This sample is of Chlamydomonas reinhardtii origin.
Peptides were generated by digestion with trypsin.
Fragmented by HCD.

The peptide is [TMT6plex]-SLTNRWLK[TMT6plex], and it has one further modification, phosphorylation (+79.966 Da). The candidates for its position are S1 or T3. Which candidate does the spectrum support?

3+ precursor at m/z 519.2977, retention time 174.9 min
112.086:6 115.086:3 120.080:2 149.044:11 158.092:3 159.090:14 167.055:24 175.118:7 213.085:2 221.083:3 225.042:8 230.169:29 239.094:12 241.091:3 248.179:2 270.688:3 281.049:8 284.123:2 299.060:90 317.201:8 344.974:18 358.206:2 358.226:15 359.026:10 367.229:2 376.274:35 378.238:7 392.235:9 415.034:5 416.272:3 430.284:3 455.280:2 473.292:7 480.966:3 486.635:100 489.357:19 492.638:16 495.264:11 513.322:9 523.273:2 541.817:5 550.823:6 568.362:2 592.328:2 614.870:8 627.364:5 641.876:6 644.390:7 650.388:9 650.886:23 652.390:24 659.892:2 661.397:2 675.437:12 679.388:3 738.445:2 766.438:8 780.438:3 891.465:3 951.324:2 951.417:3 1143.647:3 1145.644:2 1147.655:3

The location is T3: [TMT6plex]-SLT[Phospho]NRWLK[TMT6plex]. Looking at b1 at 317.201 and b2 at 430.284, the match is with T3, not with S1.

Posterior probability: 99%
Interpreted peaks: 112.09 -> immonium R-NH3; 159.09 -> immonium W; 230.17 -> intact tag; 317.20 -> b1; 376.27 -> y1; 392.24 -> b5-H3PO4++; 416.27 -> y4++; 430.28 -> b2; 473.29 -> y5++; 486.64 -> prec-H3PO4+++; 489.36 -> y2; 513.32 -> b3-H3PO4; 541.82 -> b7-H3PO4++; 627.36 -> b4-H3PO4; 675.44 -> y3